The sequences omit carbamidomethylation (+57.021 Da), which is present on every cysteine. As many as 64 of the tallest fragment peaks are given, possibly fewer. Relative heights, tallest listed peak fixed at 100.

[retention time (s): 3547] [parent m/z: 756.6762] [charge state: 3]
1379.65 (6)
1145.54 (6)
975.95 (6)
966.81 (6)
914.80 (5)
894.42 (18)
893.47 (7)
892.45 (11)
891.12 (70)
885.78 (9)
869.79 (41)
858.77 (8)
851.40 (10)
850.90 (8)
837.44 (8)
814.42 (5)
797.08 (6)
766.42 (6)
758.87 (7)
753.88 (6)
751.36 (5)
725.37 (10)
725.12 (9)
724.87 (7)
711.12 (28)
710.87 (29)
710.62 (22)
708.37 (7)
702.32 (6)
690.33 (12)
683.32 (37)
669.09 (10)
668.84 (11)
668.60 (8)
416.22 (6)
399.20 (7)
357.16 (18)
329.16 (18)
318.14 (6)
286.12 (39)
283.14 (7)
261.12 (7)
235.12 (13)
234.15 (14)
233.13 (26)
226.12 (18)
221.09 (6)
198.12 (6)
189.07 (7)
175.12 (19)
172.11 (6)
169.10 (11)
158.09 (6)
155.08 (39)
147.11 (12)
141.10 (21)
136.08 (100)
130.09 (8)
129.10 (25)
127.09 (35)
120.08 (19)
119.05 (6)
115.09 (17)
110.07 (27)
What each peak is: 147.11 (y1 +K), 234.15 (y2 +S), 1145.54 (y10), 1379.65 (y12 +PH), 690.33 (y12^2), 850.90 (y15^2 +SYA), 894.42 (y16^2 +S), 975.95 (y17^2 +Y), 683.32 (y18^3 +P), 702.32 (y19^3 +G), 221.09 (b2 +YG), 318.14 (b3 +P), 129.10 (y1-H2O), 130.09 (y1-NH3), 110.07 (immonium H), 120.08 (immonium F), 136.08 (immonium Y), 851.40 (y15^2 isotope)
Top candidate: YGPYSSYAPHYDSTFANISK
P(correct): 90%
Runners-up: nothing close
Modifications: none; Formula: C105H142N24O33; Calculated monoisotopic mass: 2267.0171 Da; Error: -4.6 ppm; Share of listed intensity explained: 33%; Bond coverage: 9 of 19; Taxon: Homo sapiens; Neutral mass: 2267.007 Da; Order not fixed by the main ion series: S6-A8, P9-H10, Y11-I18

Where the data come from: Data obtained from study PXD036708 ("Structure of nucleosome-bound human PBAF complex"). The specimen is from Homo sapiens. Sample details: strain: Expi293F; material: purified recombinant PBAF complex bound to acetylated nucleosome; treatment: DSS cross-linking with ADP-BeF3. Proteins were subjected to digestion with trypsin. The mass spectrometer used was Q Exactive, with HCD as the fragmentation method.